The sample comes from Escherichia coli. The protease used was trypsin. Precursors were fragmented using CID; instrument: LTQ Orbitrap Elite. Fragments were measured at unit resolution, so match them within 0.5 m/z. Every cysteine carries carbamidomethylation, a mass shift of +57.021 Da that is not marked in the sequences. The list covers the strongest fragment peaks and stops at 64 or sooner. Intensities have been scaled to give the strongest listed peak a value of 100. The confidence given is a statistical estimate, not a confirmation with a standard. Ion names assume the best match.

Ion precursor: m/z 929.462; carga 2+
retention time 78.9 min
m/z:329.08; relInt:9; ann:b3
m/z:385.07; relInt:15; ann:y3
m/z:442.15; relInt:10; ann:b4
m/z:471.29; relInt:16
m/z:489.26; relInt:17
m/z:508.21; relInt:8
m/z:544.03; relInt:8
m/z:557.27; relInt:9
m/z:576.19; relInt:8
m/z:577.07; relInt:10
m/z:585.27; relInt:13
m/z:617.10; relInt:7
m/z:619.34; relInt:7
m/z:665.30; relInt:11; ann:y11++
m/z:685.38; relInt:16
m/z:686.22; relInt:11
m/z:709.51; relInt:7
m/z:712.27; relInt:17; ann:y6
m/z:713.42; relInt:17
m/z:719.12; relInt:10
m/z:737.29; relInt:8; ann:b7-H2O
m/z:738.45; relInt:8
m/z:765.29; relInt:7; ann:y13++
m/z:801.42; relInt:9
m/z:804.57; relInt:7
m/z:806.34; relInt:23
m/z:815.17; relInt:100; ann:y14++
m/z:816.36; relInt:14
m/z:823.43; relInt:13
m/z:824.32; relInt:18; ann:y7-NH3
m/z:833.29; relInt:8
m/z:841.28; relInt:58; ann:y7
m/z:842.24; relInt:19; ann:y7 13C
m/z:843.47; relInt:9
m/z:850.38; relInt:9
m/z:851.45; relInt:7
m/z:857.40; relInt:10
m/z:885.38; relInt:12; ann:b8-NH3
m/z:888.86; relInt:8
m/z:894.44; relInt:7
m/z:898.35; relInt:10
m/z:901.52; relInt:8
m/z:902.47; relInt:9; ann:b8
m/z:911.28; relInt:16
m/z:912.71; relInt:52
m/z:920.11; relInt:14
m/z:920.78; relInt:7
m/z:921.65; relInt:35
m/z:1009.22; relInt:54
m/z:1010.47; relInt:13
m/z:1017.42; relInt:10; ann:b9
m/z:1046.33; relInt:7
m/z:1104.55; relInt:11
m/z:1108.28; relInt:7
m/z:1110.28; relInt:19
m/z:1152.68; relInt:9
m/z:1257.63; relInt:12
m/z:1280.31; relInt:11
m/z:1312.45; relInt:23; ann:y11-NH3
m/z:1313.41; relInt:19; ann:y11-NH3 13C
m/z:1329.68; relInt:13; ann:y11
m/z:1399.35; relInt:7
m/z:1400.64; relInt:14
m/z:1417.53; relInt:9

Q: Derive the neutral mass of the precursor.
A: From (m/z − 1.00728) × 2 we get 1856.909 Da.

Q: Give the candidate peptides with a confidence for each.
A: NDVISPEFDENGRPLR, secure

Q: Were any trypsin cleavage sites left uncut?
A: No.

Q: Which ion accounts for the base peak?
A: Assignment for m/z 815.17: y14++, i.e. the last 14 residues (VISPEFDENGRPLR), charge 2+.